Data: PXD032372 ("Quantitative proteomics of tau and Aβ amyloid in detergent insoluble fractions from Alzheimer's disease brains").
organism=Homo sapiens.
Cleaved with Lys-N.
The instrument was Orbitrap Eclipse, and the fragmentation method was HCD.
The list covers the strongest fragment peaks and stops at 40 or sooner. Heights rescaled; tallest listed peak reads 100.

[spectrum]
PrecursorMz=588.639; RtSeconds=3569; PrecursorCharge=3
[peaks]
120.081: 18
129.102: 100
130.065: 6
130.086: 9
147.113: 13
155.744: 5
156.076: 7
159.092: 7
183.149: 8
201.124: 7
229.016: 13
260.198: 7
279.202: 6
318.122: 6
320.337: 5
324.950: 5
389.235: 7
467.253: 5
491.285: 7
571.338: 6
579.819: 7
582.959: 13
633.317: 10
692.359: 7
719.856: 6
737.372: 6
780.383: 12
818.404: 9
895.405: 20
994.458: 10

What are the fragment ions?
imm F: 120.081
y1-H2O: 129.102
y1-NH3: 130.086
y1: 147.113
y2: 260.198
y3: 389.235
precursor-NH3+++: 582.959
y5: 633.317
y6: 780.383
y14++: 818.404
y7: 895.405
y8: 994.458

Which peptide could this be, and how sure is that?
KVEDLGKVDFEDEIK (99%)

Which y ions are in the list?
y1, y2, y3, y5, y6, y7, y8 and y14.

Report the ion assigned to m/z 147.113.
That peak, m/z 147.113, is y1: the last residue (K), charge 1+.

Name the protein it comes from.
WD repeat-containing protein 48 (WDR48, Q8TAF3), residues 394 to 408.